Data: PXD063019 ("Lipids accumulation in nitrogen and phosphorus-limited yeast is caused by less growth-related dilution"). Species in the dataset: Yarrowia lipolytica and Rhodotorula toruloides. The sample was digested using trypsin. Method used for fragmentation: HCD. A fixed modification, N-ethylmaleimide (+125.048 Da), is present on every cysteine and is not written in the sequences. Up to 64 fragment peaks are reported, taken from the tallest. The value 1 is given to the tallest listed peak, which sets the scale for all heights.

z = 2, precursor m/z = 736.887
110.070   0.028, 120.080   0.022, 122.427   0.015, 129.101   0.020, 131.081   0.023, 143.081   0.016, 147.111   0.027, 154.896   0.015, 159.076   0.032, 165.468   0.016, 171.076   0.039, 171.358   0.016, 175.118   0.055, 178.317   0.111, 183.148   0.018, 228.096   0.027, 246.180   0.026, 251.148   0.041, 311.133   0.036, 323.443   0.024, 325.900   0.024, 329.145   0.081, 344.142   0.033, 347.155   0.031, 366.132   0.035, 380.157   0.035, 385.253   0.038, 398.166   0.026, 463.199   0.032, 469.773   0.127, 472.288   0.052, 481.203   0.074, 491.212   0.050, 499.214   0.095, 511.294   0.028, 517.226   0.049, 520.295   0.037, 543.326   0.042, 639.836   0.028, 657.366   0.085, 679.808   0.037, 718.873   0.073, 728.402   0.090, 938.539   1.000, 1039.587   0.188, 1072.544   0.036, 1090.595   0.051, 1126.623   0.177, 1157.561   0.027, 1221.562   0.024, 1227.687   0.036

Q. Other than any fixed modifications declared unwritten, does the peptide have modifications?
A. No, none.

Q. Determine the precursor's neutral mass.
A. By the relation M = (m/z − 1.00728) × 2, M is 1471.759 Da.

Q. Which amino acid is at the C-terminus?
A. Arginine, symbol R.

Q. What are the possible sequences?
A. ASSTSTPLANASPLR
Conf.: 99%

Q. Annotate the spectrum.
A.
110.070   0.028 ?, 120.080   0.022 ?, 122.427   0.015 ?, 129.101   0.020 ?, 131.081   0.023 a2, 143.081   0.016 ?, 147.111   0.027 ?, 154.896   0.015 ?, 159.076   0.032 b2, 165.468   0.016 ?, 171.076   0.039 ?, 171.358   0.016 ?, 175.118   0.055 y1, 178.317   0.111 ?, 183.148   0.018 ?, 228.096   0.027 b3-H2O, 246.180   0.026 ?, 251.148   0.041 ?, 311.133   0.036 ?, 323.443   0.024 ?, 325.900   0.024 ?, 329.145   0.081 b4-H2O, 344.142   0.033 ?, 347.155   0.031 b4, 366.132   0.035 ?, 380.157   0.035 ?, 385.253   0.038 y3, 398.166   0.026 ?, 463.199   0.032 ?, 469.773   0.127 y9 2+, 472.288   0.052 y4, 481.203   0.074 ?, 491.212   0.050 ?, 499.214   0.095 ?, 511.294   0.028 y10-H2O 2+, 517.226   0.049 b6-H2O, 520.295   0.037 y10 2+, 543.326   0.042 y5, 639.836   0.028 ?, 657.366   0.085 y6, 679.808   0.037 ?, 718.873   0.073 ?, 728.402   0.090 y7, 938.539   1.000 y9, 1039.587   0.188 y10, 1072.544   0.036 ?, 1090.595   0.051 ?, 1126.623   0.177 y11, 1157.561   0.027 ?, 1221.562   0.024 ?, 1227.687   0.036 ?

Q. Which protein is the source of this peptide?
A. BY PROTMAP: gi|342319618|gb|EGU11565.1| Proteophosphoglycan ppg4 [Rhodotorula glutinis ATCC 204091] (FGENESH: predicted gene_6.114, A0A0K3CJJ5, Rhodotorula toruloides), residues 548 to 562 (shared; other genes: 1).

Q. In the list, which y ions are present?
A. y1, y3, y4, y5, y6, y7, y9, y10 and y11.

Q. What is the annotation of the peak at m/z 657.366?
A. The peak at m/z 657.366 is y6: the last 6 residues (NASPLR), charge 1+.